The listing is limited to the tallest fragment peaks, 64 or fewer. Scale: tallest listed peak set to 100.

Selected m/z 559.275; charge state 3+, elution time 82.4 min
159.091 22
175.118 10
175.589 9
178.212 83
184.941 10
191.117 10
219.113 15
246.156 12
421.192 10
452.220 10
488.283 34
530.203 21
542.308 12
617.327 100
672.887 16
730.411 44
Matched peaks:
ion	m/z
y1	175.12
y2	246.16
y4	488.28
y5	617.33
y6	730.41
immonium W	159.09
Peptide call: EEMWQK(+114.04)IEELAR
Certainty: fairly confident, 90%
Mods: a diglycine remnant of ubiquitin on K6; Molecular formula: C72H114N20O24S; Calculated monoisotopic mass: 1674.8036 Da; Explained intensity: 53%; Backbone bonds with an ion: 5 of 11; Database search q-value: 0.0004; Protein match: Serine/threonine-protein phosphatase 2A 56 kDa regulatory subunit delta isoform (PPP2R5D, Q14738); Species: Homo sapiens

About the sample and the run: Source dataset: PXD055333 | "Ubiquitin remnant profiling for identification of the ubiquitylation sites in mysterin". This one is from Homo sapiens. Sample conditions: strain: HEK293T; material: cells; genotype: mysterin RING finger mutant (H4014N) overexpression; extract: K-ε-GG ubiquitin remnant peptide enrichment. The digestion used trypsin. The spectra come from Orbitrap Fusion Lumos, and fragmentation was by HCD.